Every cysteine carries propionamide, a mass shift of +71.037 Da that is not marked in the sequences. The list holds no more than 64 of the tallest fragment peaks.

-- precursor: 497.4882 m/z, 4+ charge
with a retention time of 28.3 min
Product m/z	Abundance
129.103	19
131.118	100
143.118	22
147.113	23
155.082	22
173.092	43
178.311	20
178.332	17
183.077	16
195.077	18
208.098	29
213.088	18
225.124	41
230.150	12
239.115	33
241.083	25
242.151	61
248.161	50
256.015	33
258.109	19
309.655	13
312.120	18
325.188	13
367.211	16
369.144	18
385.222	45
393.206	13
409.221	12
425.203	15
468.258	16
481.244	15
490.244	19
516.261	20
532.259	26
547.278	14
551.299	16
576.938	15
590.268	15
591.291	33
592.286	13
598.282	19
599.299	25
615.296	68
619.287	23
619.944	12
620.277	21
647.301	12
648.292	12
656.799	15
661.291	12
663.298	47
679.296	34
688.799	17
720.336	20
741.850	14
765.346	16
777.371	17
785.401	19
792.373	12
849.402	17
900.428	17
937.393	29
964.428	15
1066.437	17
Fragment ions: 147.113 (y1), 248.161 (y2), 385.222 (y3), 532.259 (y4), 679.296 (y5), 792.373 (y6), 849.402 (y7), 425.203 (y7 2+), 242.151 (b2), 598.282 (b11 2+), 129.103 (y1-H2O), 230.150 (y2-H2O), 367.211 (y3-H2O), 468.258 (y4-CH4SO), 615.296 (y5-CH4SO), 785.401 (y7-CH4SO), 393.206 (y7-CH4SO 2+), 225.124 (b2-NH3), 481.244 (b5-H2O), 258.109 (internal EAG), 409.221 (internal GIHT)
Match: LQEAGIHTCNGLM(+15.99)M(+15.99)HTK
Confidence: very strong, 99%
Molecular formula: C81H135N25O27S3
Mass error: +5.8 ppm
Share of listed intensity explained: 37%
Bond coverage: 8 of 16

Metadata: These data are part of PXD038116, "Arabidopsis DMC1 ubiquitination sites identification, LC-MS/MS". The study asks how the meiotic recombinase DMC1 of Arabidopsis is ubiquitinated and degraded. Recombinant DMC1 expressed in and purified from E. coli was ubiquitinated in vitro and analysed by LC-MS/MS to map ubiquitinated lysines. Sample conditions: organism: Arabidopsis thaliana; material: recombinant DMC1 protein purified from Escherichia coli; treatment: in vitro ubiquitination assay. The peptides result from digestion with trypsin. The instrument in this experiment was Orbitrap Fusion Lumos.